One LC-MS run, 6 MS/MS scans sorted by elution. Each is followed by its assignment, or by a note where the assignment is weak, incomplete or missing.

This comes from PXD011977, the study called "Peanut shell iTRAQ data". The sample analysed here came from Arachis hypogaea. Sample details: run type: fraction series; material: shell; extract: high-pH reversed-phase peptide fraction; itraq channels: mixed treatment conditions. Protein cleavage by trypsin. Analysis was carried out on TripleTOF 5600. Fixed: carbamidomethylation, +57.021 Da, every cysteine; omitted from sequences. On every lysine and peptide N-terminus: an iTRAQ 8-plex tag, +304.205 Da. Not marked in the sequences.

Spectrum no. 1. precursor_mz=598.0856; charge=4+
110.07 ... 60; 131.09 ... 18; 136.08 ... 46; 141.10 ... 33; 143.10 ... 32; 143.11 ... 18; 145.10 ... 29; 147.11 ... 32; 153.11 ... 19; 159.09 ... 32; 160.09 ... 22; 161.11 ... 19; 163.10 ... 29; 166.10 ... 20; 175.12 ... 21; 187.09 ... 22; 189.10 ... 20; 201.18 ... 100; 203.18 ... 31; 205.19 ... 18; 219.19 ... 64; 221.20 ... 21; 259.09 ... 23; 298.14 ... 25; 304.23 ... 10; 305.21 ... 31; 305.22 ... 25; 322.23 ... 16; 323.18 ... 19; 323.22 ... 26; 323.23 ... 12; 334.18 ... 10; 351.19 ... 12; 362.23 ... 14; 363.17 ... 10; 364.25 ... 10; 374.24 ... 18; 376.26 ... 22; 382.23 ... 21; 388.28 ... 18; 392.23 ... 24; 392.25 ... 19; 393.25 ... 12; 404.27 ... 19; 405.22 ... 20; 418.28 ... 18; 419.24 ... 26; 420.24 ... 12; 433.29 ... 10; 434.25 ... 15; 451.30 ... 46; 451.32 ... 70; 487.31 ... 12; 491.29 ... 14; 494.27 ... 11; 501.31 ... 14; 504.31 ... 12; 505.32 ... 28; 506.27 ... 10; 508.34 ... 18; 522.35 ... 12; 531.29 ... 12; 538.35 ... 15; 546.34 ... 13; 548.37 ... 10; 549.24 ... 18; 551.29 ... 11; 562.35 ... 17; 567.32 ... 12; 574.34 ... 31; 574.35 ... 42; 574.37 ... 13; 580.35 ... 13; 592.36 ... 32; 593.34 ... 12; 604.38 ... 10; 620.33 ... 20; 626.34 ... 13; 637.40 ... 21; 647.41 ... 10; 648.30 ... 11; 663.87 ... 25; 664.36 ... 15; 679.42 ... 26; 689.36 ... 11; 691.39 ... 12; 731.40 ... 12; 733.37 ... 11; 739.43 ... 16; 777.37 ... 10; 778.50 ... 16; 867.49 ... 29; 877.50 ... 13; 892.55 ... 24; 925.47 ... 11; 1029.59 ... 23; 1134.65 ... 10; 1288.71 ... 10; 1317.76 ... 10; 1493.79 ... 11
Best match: SISFQPVPAEHNVVEK
Assignment confidence: 98%
Competing matches: none close
Modified residues: only the fixed ones; Precursor mass error: -5.4 ppm; Share of listed intensity explained: 19%; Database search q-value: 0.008
Ions assigned:
ion	m/z
y1	451.32
imm. H	110.07
b3-H2O	574.35
b3	592.36
b5	867.49
y3	679.42
y9++	663.87
y5	892.55
y6	1029.59
y2-H2O	562.35
b4	739.43
y4	778.50
a1	364.25

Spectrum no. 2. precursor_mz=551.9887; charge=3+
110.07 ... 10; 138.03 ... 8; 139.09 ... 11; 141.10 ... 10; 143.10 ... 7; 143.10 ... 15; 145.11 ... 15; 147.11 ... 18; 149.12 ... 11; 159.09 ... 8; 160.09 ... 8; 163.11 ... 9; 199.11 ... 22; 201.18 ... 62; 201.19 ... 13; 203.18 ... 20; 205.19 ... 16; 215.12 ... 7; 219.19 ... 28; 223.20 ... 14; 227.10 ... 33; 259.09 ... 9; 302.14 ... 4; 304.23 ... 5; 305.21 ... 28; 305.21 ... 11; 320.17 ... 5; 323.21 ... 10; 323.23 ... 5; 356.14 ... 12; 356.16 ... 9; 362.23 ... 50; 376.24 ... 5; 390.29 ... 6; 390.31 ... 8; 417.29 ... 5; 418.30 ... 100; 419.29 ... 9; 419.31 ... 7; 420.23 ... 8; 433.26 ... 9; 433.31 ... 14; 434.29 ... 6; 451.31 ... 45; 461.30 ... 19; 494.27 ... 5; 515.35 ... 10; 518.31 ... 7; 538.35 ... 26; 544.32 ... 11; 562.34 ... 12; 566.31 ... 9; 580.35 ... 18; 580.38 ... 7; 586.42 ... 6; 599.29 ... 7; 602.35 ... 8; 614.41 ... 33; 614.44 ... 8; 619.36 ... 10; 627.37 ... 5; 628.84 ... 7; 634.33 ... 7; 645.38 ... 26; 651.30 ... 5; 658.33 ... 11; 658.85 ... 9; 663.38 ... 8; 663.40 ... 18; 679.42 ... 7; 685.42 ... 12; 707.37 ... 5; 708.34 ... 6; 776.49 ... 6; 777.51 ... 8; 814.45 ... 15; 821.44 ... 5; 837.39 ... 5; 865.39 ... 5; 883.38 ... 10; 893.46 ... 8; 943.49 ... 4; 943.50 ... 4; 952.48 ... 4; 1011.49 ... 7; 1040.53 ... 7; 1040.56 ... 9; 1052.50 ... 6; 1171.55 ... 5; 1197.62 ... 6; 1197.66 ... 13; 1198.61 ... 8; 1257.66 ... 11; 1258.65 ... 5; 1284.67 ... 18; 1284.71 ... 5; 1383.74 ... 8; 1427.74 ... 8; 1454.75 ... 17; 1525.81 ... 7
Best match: IPVPEEFSK
Assignment confidence: 98%
Competing matches: none close
Modified residues: only the fixed ones; Precursor mass error: -9.4 ppm; Share of listed intensity explained: 23%; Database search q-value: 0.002
Ions assigned:
ion	m/z
b1	418.30
y1	451.31
b3	614.41
y2	538.35
y4	814.45
y1-H2O	433.31
y3	685.42
b2	515.35
y6	1040.56
a1	390.31
y1-NH3	434.29
a3	586.42
y5	943.50

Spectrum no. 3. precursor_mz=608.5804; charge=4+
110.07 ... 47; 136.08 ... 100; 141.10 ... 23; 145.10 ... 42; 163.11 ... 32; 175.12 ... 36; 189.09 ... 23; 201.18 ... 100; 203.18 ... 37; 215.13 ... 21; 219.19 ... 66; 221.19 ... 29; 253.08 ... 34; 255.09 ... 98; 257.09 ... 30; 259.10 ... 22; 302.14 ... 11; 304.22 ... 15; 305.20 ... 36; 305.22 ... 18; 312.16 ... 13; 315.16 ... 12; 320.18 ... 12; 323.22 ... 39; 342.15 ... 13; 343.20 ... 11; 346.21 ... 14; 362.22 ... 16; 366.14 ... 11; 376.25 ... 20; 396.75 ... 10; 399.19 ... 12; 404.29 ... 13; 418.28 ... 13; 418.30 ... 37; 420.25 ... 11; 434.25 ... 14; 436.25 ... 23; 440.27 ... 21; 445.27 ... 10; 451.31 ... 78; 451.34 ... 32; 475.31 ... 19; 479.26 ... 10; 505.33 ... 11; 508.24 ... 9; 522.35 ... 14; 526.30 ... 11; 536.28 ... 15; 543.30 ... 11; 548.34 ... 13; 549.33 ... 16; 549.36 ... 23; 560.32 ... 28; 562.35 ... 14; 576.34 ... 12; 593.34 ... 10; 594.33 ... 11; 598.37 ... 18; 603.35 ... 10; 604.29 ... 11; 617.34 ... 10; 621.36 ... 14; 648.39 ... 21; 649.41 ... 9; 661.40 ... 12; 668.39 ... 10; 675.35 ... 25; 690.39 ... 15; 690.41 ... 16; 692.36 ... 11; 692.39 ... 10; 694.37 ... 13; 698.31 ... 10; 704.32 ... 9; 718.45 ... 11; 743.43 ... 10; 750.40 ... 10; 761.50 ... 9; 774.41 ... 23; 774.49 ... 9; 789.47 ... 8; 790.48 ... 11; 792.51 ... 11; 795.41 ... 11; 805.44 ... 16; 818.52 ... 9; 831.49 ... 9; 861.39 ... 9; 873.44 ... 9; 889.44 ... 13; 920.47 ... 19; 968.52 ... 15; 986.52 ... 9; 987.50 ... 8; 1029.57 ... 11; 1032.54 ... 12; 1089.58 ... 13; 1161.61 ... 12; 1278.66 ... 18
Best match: unknown

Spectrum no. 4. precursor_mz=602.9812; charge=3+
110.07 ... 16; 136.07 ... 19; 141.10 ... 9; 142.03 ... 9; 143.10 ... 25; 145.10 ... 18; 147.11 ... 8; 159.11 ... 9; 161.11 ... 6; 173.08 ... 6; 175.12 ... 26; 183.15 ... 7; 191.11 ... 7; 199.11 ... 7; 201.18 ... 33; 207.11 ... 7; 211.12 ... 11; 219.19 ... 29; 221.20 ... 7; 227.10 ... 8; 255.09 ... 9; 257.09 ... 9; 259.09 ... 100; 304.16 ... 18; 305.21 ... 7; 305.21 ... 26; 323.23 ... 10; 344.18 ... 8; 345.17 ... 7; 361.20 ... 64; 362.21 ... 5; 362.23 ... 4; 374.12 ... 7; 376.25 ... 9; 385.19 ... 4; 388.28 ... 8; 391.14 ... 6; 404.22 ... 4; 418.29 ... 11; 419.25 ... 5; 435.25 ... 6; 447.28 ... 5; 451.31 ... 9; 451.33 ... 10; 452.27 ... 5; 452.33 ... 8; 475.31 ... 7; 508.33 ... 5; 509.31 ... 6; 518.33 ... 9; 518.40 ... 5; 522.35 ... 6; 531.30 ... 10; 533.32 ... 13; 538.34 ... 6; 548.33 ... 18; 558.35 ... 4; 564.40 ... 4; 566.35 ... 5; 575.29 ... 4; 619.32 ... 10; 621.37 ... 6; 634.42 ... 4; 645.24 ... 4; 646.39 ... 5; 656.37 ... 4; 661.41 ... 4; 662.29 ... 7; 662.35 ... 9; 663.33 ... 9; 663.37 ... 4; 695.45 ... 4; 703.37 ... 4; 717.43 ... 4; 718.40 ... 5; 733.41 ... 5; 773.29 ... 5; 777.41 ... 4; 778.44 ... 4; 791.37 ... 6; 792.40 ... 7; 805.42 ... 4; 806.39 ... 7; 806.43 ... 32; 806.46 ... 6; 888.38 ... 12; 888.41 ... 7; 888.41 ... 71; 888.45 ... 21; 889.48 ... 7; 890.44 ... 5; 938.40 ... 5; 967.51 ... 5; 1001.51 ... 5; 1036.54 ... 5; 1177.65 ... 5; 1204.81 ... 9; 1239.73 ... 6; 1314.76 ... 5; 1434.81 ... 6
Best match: no peptide assigned

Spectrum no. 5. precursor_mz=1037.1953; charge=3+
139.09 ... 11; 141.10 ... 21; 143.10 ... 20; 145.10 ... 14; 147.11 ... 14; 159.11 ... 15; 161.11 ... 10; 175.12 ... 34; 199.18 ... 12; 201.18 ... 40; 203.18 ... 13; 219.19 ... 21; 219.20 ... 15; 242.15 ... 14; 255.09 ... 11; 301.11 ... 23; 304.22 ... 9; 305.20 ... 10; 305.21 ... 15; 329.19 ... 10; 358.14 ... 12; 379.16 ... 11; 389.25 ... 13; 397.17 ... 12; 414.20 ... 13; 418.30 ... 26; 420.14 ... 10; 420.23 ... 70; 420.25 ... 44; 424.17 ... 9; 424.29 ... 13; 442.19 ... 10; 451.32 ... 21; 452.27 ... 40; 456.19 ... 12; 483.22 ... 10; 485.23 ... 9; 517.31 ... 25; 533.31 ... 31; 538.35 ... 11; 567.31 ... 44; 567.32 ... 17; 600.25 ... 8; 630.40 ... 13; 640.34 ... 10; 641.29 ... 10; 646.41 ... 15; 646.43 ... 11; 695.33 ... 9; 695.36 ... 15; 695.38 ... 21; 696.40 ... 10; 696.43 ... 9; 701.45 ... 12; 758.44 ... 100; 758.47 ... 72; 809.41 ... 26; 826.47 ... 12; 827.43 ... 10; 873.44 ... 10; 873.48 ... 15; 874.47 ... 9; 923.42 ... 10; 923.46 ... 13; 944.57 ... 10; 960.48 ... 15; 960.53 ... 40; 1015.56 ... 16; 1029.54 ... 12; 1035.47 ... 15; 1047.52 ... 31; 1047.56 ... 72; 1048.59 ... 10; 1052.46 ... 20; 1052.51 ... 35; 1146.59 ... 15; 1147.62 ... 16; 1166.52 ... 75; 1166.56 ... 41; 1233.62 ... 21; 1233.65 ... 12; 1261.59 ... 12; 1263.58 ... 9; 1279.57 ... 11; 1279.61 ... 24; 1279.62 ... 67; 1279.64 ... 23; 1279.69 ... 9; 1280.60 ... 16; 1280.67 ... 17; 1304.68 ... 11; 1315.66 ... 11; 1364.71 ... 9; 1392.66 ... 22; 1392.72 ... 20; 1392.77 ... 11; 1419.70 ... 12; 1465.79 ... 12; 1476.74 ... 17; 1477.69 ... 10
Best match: not identified

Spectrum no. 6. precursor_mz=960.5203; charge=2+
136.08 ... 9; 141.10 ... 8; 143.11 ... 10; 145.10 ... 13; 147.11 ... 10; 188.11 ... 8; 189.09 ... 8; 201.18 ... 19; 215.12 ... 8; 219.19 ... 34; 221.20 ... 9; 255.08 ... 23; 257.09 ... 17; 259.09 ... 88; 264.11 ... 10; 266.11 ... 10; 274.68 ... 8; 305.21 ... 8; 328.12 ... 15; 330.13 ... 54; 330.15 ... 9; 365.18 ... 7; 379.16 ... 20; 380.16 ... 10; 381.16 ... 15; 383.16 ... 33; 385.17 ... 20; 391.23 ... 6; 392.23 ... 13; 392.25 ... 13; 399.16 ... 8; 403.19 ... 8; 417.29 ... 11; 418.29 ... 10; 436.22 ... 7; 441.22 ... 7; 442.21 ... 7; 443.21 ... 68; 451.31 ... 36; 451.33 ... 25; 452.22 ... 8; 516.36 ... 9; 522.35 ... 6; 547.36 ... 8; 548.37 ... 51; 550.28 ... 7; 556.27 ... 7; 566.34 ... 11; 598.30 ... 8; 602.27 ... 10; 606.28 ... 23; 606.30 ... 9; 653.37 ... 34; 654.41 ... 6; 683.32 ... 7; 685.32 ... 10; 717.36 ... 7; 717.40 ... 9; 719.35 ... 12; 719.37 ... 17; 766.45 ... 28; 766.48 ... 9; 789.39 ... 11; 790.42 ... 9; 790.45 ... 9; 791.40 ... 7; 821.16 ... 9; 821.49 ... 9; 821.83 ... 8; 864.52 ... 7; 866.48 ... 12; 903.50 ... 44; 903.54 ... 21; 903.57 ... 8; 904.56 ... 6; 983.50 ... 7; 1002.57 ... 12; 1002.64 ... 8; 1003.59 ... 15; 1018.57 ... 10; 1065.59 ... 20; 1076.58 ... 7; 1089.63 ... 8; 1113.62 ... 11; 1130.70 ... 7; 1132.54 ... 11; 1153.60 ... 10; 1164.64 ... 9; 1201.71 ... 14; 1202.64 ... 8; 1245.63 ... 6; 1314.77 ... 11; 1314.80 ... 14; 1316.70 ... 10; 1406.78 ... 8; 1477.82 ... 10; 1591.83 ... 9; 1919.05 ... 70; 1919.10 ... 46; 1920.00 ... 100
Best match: unassigned